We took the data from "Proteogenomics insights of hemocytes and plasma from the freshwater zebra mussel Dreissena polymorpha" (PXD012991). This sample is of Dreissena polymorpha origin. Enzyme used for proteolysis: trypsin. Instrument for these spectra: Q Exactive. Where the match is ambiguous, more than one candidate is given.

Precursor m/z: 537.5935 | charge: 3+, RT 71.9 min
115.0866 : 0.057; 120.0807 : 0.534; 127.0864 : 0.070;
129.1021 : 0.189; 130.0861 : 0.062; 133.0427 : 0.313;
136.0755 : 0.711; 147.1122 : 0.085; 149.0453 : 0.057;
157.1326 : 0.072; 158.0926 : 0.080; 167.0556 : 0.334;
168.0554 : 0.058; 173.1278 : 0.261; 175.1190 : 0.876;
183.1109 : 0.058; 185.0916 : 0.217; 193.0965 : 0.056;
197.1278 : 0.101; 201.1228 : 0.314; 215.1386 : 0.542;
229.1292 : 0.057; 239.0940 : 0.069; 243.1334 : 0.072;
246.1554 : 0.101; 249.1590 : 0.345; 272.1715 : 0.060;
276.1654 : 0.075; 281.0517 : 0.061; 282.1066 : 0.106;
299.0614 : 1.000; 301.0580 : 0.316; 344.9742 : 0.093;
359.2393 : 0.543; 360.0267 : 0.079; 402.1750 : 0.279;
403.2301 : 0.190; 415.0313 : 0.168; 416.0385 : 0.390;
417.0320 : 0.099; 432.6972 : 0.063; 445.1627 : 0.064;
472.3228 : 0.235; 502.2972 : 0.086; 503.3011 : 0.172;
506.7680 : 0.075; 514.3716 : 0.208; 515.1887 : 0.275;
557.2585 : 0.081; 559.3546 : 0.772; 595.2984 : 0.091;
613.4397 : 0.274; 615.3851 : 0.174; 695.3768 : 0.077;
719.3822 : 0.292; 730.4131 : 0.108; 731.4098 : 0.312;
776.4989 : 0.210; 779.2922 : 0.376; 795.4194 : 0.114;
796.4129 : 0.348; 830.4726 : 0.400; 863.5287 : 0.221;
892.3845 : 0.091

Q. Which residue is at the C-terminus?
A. Arginine, R.

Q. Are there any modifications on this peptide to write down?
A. Yes, this peptide carries carbamidomethylation on C8.

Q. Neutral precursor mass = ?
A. 1609.759 Da. Working: subtract the proton mass 1.00728 from the m/z, then multiply by 3.

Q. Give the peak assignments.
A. 175.1190 [y1 +R], 246.1554 [y2 +A], 359.2393 [y3 +L], 472.3228 [y4 +I], 559.3546 [y5 +S], 719.3822 [y6 +C(+57.02)], 402.1750 [b3 +TYH], 779.2922 [b6 +FDD], 892.3845 [b7 +L], 158.0926 [y1-NH3], 229.1292 [y2-NH3], 515.1887 [int(HFDD)], 120.0807 [imm. F], 133.0427 [imm. C(cam)], 136.0755 [imm. Y]

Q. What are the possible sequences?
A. TYHFDDLC(+57.02)SILAR 0.99

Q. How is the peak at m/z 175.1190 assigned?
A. The peak at m/z 175.1190 is y1: the last residue (R), charge 1+.